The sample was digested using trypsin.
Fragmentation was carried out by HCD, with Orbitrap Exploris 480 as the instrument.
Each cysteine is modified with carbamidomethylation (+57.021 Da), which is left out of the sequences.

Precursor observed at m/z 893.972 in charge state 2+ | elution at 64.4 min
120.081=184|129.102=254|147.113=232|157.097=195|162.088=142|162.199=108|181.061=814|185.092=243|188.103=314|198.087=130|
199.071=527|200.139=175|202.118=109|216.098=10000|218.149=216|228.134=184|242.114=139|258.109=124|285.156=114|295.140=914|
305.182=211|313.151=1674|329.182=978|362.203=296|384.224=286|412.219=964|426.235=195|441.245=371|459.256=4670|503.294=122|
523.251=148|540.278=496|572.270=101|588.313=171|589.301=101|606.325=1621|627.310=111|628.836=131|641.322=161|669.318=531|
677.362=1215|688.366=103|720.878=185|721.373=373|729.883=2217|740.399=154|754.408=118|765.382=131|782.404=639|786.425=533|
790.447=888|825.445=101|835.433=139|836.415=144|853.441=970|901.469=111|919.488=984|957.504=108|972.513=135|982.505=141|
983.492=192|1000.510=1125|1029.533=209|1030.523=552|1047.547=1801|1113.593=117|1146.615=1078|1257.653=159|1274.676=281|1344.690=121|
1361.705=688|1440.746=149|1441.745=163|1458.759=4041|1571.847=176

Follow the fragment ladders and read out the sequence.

The uncharged mass of the precursor at m/z 893.972 (2+) is 1785.929 Da.

The y ions, taken from the C-terminus, build up from water plus a proton (19.018):
y1 147.113: +128.095 = K
y2 218.149: +71.036 = A
y3 305.182: +87.033 = S
y4 362.203: +57.021 = G
y5 459.256: +97.053 = P
y6 606.325: +147.069 = F
y7 677.362: +71.037 = A
y8 790.447: +113.085 = L/I
y9 919.488: +129.041 = E
y10 1047.547: +128.059 = Q
y11 1146.615: +99.068 = V
y12 1274.676: +128.061 = Q
y13 1361.705: +87.029 = S
y14 1458.759: +97.054 = P
y15 1571.847: +113.088 = L/I
Last y -> MH+ (whole peptide): 215.09 = a gap (could be N + T, or Q + S, in either order)

b-ion series, N-terminus onward, starting at 1.007 (a proton):
b2 216.098: +215.091 = a gap (could be N + T, or Q + S, in either order)
b3 329.182: +113.084 = L/I
b4 426.235: +97.053 = P
b6 641.322: +215.087 = a gap (could be N + T, or Q + S, in either order)
b7 740.399: +99.077 = V

Sequence with mass gaps: [gap 215.091]LPSQVQELAFPGSAK. L stands for leucine or isoleucine, which have the same mass.

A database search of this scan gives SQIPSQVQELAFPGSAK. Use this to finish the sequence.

215.091 Da is SQ, whose residues add up to 215.091.
Calculated mass 1785.926 Da; observed 1785.929 Da.

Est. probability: 0.99
Fragment annotation: [(120.081, "F immonium"), (129.102, "y1-H2O"), (147.113, "y1"), (157.097, "int PS-CO"), (185.092, "int PS"), (188.103, "a2"), (198.087, "b2-H2O"), (199.071, "b2-NH3"), (200.139, "y2-H2O"), (216.098, "b2"), (218.149, "y2"), (228.134, "int QV"), (242.114, "int PGS"), (258.109, "int QE"), (295.140, "int PSQ-H2O"), (305.182, "y3"), (313.151, "int PSQ"), (329.182, "b3"), (362.203, "y4"), (412.219, "int PSQV"), (426.235, "b4"), (441.245, "y5-H2O"), (459.256, "y5"), (540.278, "int PSQVQ"), (588.313, "y6-H2O"), (589.301, "y6-NH3"), (606.325, "y6"), (628.836, "y12-H2O(2+)"), (641.322, "b6"), (669.318, "int PSQVQE"), (677.362, "y7"), (720.878, "y14-H2O(2+)"), (721.373, "y14-NH3(2+)"), (729.883, "y14(2+)"), (740.399, "b7"), (786.425, "y15(2+)"), (790.447, "y8"), (901.469, "y9-H2O"), (919.488, "y9"), (1029.533, "y10-H2O"), (1030.523, "y10-NH3"), (1047.547, "y10"), (1146.615, "y11"), (1257.653, "y12-NH3"), (1274.676, "y12"), (1344.690, "y13-NH3"), (1361.705, "y13"), (1440.746, "y14-H2O"), (1441.745, "y14-H2O M+1"), (1458.759, "y14"), (1571.847, "y15")]